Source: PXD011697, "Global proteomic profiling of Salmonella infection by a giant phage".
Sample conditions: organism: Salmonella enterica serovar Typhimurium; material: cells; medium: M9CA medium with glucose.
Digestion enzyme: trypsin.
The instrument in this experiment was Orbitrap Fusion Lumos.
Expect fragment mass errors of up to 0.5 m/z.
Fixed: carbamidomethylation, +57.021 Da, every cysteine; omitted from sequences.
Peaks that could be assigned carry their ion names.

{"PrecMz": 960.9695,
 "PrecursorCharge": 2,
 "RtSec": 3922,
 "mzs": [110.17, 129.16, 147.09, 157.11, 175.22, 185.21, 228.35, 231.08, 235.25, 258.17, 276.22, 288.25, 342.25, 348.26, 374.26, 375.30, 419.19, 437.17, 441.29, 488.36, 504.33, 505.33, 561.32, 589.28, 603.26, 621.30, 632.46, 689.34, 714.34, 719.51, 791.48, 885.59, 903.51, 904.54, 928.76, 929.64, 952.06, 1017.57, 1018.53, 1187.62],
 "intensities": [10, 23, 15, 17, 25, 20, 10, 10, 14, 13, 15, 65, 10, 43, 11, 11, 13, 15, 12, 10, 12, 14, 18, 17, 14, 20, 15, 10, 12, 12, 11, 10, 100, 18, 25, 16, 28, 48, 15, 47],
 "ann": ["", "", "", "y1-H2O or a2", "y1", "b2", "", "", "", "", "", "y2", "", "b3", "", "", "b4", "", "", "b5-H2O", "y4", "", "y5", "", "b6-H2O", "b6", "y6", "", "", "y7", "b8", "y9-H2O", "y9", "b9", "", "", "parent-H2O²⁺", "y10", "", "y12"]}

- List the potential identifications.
  AIM(diox)ASDLGLNPSSAGTDIR (prob. 0.90)

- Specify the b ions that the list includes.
  b2, b3, b4, b6, b8 and b9.

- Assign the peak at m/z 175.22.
  m/z 175.22 is y1: the last residue (R), charge 1+.

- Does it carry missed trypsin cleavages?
  No site was missed.